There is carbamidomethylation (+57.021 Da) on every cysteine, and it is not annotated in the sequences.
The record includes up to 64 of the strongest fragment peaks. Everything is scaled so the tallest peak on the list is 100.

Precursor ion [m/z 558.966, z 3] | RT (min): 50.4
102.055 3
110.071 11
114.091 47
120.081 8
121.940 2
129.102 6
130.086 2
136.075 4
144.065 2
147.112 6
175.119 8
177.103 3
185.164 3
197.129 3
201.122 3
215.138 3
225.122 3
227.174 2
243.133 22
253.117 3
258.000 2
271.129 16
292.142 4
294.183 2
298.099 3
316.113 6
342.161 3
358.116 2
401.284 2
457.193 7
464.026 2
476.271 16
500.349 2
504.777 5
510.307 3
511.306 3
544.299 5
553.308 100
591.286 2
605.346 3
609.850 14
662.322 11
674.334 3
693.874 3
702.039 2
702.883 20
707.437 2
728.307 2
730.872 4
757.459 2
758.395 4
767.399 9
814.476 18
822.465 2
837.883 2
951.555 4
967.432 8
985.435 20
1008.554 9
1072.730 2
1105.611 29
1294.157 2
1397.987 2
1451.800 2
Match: (+42.01)-VEADIPGHGQEVLIR (secure)
Molecular formula: C73H119N21O24; Species: Homo sapiens; Measured neutral mass: 1673.876 Da
Interpreted peaks: 102.055 Imm-E; 110.071 Imm-H; 114.091 a1; 175.119 y1; 227.174 internal LI; 243.133 a2; 253.117 b2-H2O; 271.129 b2; 292.142 internal PGH; 316.113 internal EAD; 342.161 b3; 401.284 y3; 457.193 b4; 476.271 y8²⁺; 500.349 y4; 504.777 y9²⁺; 544.299 y10-H2O²⁺; 553.308 y10²⁺; 609.850 y11²⁺; 693.874 y13-H2O²⁺; 702.883 y13²⁺; 757.459 y6; 758.395 y14-H2O²⁺; 767.399 y14²⁺; 814.476 y7; 1008.554 y9; 1105.611 y10

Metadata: The material is from Homo sapiens. Digestion protease: trypsin. Tandem mass spectra were obtained by HCD.